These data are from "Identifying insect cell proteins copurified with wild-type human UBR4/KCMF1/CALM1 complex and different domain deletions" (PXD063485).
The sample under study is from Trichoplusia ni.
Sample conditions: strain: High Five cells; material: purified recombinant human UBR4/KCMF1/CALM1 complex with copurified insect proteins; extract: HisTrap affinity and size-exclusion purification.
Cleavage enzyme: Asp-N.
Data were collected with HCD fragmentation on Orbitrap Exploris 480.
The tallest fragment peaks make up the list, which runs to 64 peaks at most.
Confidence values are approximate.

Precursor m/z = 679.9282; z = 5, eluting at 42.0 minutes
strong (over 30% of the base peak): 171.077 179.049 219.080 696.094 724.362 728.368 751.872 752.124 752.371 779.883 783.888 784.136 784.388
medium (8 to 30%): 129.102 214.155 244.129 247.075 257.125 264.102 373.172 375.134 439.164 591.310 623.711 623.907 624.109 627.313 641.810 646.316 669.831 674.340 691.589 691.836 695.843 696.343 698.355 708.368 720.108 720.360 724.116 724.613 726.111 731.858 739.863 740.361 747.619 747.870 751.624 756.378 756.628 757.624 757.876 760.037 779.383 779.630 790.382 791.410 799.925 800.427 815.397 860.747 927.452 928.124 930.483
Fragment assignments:
| m/z | ion |
|---|---|
| 591.310 | y6 |
| 728.368 | y7 |
| 739.863 | y14++ |
| 790.382 | y15++ |
| 860.747 | y23+++ |
| 927.452 | y25+++ |
| 247.075 | b2 |
| 375.134 | b3 |
| 219.080 | a2 |
Peptide candidates: {"DMQQISLHDRPLMNHTGGEQNHKHKTGQAS": "90%"}
Mods: none | Mass error: +1.1 ppm | Bond coverage: 8 of 29 | Measured neutral mass: 3394.605 Da